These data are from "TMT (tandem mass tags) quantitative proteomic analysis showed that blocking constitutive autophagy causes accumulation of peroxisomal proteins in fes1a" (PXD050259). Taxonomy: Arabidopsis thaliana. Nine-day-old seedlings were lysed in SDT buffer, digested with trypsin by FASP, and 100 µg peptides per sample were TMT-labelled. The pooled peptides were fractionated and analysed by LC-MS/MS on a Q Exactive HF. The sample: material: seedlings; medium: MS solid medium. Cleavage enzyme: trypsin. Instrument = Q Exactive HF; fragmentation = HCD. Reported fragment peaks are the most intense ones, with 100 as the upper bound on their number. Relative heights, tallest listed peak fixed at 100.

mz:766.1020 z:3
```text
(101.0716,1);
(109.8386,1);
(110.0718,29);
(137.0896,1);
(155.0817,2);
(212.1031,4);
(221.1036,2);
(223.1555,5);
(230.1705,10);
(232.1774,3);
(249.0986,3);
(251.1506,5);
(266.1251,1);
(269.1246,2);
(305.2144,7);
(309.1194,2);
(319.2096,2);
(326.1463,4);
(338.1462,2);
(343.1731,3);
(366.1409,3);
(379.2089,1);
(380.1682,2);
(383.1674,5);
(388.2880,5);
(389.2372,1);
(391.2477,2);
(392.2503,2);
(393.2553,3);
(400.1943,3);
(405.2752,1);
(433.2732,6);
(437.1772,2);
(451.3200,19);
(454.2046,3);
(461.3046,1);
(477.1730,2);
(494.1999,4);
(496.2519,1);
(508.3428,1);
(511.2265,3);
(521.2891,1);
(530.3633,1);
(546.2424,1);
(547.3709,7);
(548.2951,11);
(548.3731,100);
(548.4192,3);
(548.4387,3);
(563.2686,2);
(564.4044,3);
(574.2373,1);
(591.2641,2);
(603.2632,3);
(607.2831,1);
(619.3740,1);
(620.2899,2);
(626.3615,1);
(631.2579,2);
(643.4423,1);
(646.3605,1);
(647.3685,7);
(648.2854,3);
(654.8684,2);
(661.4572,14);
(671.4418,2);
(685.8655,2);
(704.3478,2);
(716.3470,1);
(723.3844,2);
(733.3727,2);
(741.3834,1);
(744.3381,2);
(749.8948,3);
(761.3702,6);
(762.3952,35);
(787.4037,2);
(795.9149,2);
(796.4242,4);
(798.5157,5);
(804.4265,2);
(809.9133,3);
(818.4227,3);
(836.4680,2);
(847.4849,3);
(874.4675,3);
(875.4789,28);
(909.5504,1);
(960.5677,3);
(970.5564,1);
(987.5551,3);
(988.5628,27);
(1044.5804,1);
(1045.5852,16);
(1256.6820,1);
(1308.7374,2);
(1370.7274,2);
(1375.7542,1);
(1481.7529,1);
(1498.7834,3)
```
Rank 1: (tmtpro)-QDVDLLGPNNQHLPK(tmtpro) (very strong, 99%)
Neutral mass: 2295.284 Da | Order taken from the database: P8-N9
Peak labels:
101.0716,imm(Q)
110.0718,imm(H)
155.0817,internal GP
212.1031,internal PN
223.1555,internal HL-28
251.1506,internal HL
266.1251,internal QH
269.1246,internal GPN
305.2144,cleaved tag
326.1463,internal PNN
379.2089,internal QHL
380.1682,internal NQH
383.1674,internal GPNN
391.2477,y4-17(2+)
405.2752,a1
433.2732,b1
451.3200,y1
454.2046,internal PNNQ
530.3633,y2-18
548.2951,b2
548.3731,y2
591.2641,internal PNNQH
619.3740,a3
626.3615,y8(2+)
643.4423,y3-18
646.3605,y9-17(2+)
647.3685,b3
654.8684,y9(2+)
661.4572,y3
704.3478,internal PNNQHL
762.3952,b4
798.5157,y4
809.9133,b12-17(2+)
818.4227,b12(2+)
847.4849,a5
875.4789,b5
909.5504,y5-17
960.5677,a6
970.5564,b6-18
988.5628,b6
1045.5852,b7
1256.6820,b9
1308.7374,y9
1370.7274,b10
1481.7529,b11-17
1498.7834,b11